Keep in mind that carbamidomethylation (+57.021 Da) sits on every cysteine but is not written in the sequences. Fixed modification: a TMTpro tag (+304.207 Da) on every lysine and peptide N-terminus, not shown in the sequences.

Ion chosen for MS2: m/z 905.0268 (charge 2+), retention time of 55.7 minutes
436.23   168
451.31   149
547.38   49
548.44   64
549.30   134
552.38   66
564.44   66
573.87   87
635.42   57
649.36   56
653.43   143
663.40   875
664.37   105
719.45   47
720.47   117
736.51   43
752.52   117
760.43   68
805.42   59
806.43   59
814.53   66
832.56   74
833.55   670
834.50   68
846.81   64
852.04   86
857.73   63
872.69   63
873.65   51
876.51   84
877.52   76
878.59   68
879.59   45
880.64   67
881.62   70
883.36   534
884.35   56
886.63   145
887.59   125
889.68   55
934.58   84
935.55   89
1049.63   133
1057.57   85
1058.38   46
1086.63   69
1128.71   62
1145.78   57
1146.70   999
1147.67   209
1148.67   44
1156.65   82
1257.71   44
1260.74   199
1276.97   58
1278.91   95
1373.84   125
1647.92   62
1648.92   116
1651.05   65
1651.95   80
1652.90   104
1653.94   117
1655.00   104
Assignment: MLNPPAEVTTK
How sure: 0.99
Other contenders: -
Modifications: only the fixed ones
Chemical formula: C68[13C]14H139N15[15N]4O23S
Error: +1.5 ppm
Bonds covered: 9 of 10
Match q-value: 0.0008
From protein: X-ray repair cross-complementing protein 5 (XRCC5, P13010)
Residues: 515-525
Observed mass: 1808.039 Da
Order not fixed by the main ion series: P5-A6
Peak assignments:
- y8, 1146.70
- b3, 663.40
- y8 13C, 1147.67
- y9, 1260.74
- b1, 436.23
- y1, 451.31
- y3, 653.43
- b2, 549.30
- y7, 1049.63
- y10, 1373.84
- y4, 752.52
- b3 13C, 664.37
- y6-17, 935.55
- y8^2, 573.87
- b7, 1057.57
- y6-18, 934.58
- b8, 1156.65
- y5, 881.62
- b4, 760.43
- y2, 552.38
- b7 13C, 1058.38
- b9, 1257.71

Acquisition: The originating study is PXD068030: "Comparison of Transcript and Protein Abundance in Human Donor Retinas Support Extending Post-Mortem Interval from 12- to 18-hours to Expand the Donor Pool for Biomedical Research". Source organism: Homo sapiens. Sample conditions: material: retina (macular punch inferior to fovea); mixed in multiplex: post-mortem interval 12 h and 18 h, 7 donors; fraction: high pH fraction 29% acetonitrile. Proteins were subjected to digestion with trypsin. Fragment spectra were generated by CID and measured on Orbitrap Eclipse. Fragment tolerance: 0.5 m/z.